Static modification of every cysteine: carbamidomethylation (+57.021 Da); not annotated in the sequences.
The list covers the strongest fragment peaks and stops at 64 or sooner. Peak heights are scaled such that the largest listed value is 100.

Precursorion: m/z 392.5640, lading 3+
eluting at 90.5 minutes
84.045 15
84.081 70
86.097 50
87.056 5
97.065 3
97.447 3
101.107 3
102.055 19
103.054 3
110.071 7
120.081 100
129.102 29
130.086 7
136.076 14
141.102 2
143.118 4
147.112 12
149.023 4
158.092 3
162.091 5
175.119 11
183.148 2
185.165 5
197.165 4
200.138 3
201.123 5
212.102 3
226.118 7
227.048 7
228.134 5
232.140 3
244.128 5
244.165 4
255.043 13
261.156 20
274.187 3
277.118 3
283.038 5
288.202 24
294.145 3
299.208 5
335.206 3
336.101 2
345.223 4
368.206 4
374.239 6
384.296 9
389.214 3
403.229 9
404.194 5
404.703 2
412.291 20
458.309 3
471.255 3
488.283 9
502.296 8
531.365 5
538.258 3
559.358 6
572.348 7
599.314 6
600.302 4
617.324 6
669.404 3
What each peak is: 147.112 = y1 | 261.156 = y2 | 374.239 = y3 | 488.283 = y4 | 617.324 = y5 | 299.208 = b3 | 412.291 = b4 | 559.358 = b5 | 129.102 = y1-H2O | 130.086 = y1-NH3 | 244.128 = y2-NH3 | 471.255 = y4-NH3 | 599.314 = y5-H2O | 600.302 = y5-NH3 | 141.102 = b3-H2O++ | 101.107 = a1 | 384.296 = a4 | 531.365 = a5 | 200.138 = internal NL-CO | 228.134 = internal NL | 277.118 = internal FE | 84.045 = immonium E-H2O | 84.081 = immonium K-NH3 | 86.097 = immonium L/I | 87.056 = immonium N | 102.055 = immonium E | 120.081 = immonium F
Possible sequences:
1. KLGIFENLNK (99%)
Modified residues: none; Formula: C54H90N14O15; Monoisotopic mass: 1174.6710 Da; Intensity explained: 68%; Bond coverage: 7 of 9; Protein match: Phosphatidylinositol-3-phosphate phosphatase MTMR1 (Mtmr1, Q9Z2C4); Precursor neutral mass: 1174.670 Da

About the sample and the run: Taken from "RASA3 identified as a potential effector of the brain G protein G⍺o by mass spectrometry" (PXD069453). Derived from Mus musculus. Conditions of this sample: material: whole brain lysate immunoprecipitate; treatment: anti-Gαo IP, GDP; dose: 100 µM nucleotide; extract: gel plug in-gel tryptic digest. The protein sample was treated with trypsin for digestion. MS/MS on Q Exactive Plus, fragmentation by HCD.